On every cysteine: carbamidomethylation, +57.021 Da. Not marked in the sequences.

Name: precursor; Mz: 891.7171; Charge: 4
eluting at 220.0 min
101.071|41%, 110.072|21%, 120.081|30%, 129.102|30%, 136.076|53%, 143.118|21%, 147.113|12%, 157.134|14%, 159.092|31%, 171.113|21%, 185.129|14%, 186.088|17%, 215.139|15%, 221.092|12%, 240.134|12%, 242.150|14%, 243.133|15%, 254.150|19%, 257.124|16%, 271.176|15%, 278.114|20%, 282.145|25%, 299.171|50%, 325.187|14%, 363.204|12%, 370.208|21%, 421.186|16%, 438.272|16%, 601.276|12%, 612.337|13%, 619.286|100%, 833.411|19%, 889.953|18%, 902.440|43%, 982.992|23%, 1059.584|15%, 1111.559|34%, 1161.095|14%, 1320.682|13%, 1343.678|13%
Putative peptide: LGQALELGYGLQVGTVWINAHGLRDPSVPTGGCK
Posterior probability: 0.90
Modified residues: only the fixed ones | Calculated mass: 3562.8355 Da | Mass error: +1.1 ppm | Explained intensity: 86% | Cleavages seen: 14 of 33 | Protein match: Aldehyde dehydrogenase family 16 member A1 (ALDH16A1, Q8IZ83) | Protein positions: 435-468 | Taxon: Homo sapiens
Interpreted peaks: {"Imm-Q": 101.071, "Imm-H": 110.072, "y1-H2O": 129.102, "Imm-Y": 136.076, "a2": 143.118, "y1": 147.113, "internal-AL-CO": 157.134, "Imm-W": 159.092, "b2": 171.113, "internal-AL": 185.129, "internal-GQ": 186.088, "internal-LE-CO": 215.139, "internal-GY": 221.092, "internal-LQ": 242.150, "internal-LE": 243.133, "internal-GQA": 257.124, "a3": 271.176, "internal-GYG": 278.114, "b3-NH3": 282.145, "b3": 299.171, "b4": 370.208, "y4": 421.186, "y6-H2O": 601.276, "b6": 612.337, "y6": 619.286, "y16++": 833.411, "y17++": 889.953, "y9": 902.440, "y18++": 982.992, "y21++": 1111.559, "y22++": 1161.095, "y13": 1343.678}

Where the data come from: The origin of the sample is Homo sapiens. Sample details: material: peripheral blood mononuclear cells; treatment: inflammatory stimulation; extract: cytoplasmic protein fraction; method: Q Exactive, shotgun LC-MS/MS. Digest: trypsin. The spectra were recorded with HCD fragmentation.